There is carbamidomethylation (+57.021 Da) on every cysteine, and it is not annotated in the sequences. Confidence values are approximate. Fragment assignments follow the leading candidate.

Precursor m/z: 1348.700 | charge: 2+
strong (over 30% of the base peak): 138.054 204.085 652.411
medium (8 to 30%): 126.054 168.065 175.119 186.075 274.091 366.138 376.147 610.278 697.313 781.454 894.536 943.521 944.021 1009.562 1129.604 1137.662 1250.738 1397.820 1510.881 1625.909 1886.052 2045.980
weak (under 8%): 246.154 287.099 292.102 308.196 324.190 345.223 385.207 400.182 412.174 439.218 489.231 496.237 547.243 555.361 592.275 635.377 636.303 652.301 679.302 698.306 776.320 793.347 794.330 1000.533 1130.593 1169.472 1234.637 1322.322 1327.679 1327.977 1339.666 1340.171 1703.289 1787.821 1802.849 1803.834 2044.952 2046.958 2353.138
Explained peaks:
mz,ion
175.119,y1
246.154,y2
287.099,internal DGN
308.196,internal PPI
324.190,b3
345.223,y3
376.147,internal PYD
385.207,internal VLDG
400.182,internal LDGN
439.218,b4
489.231,internal PYDI
496.237,b5
555.361,y5
592.275,b6-H2O
610.278,b6
635.377,y6-NH3
636.303,internal PYDIF
652.411,y6
679.302,b7-H2O
697.313,b7
781.454,y7
793.347,b8-H2O
794.330,b8-NH3
894.536,y8
943.521,y16++
944.021,y16++ M+1
1000.533,y17++
1009.562,y9
1129.604,y20++
1137.662,y10
1169.472,b11-NH3
1234.637,y22-H2O++
1250.738,y11
1339.666,parent-H2O++
1340.171,parent-NH3++
1397.820,y12
1510.881,y13
1625.909,y14
1802.849,b16
1886.052,y16
2044.952,b18
Hits:
* [-17.0265]-QVLDGNSNPYDIFLKDLEPPIVAR (secure, 99%)
Modifications: cyclisation to pyroglutamate on the N-terminus | Elemental formula: C123H190N30O38 | Calculated monoisotopic mass: 2695.3857 Da | Explained intensity: 68% | Species: Homo sapiens | Measured neutral mass: 2695.385 Da

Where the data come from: The biological material was derived from Homo sapiens. Fragmentation technique: HCD.